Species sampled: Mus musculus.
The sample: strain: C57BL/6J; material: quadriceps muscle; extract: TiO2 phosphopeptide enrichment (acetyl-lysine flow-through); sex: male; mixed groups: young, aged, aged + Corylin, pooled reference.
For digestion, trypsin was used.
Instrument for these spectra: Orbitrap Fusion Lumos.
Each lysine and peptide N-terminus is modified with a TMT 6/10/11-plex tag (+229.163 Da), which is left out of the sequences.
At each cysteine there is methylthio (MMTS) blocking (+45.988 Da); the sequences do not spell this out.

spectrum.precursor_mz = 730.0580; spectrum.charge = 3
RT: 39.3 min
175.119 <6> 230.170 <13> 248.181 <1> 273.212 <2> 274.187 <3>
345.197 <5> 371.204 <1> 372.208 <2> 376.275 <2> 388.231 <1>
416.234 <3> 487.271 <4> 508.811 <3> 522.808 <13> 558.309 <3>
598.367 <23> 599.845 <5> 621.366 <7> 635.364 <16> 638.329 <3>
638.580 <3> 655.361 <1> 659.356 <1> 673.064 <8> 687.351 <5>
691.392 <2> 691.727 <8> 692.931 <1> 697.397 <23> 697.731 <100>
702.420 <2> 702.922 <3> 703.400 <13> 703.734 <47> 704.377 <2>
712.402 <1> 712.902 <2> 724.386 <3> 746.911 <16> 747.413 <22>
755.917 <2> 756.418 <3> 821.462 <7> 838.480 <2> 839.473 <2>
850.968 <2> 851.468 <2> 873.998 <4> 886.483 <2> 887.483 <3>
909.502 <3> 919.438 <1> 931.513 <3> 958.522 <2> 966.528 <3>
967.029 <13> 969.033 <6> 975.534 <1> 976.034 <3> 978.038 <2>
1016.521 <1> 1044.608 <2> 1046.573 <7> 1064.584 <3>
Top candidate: DAAAEKPGAPGS[Phospho]PLNVR (confidence 0.99)
Precursor mass error: +3.1 ppm; Protein: Myomesin-3 (Myom3, A2ABU4); Protein positions: 365-381; Precursor neutral mass: 2187.152 Da
Fragment assignments:
175.119 → y1
274.187 → y2
388.231 → y3
598.367 → y5
919.438 → y8
345.197 → b1
416.234 → b2
487.271 → b3
558.309 → b4
687.351 → b5
1044.608 → b6
522.808 → b6++
599.845 → b8++
635.364 → b9++
712.402 → b11++
371.204 → y3-NH3
821.462 → y8-H3PO4
1046.573 → y11-H3PO4
702.420 → y12-H3PO4++
703.400 → b11-H2O++
746.911 → b12-H3PO4++
659.356 → a5
697.397 → p-H3PO4+++
724.386 → p-NH3+++
230.170 → whole tag
702.922 → y12-H3PO4++ isotope
712.902 → b11++ isotope
747.413 → b12-H3PO4++ isotope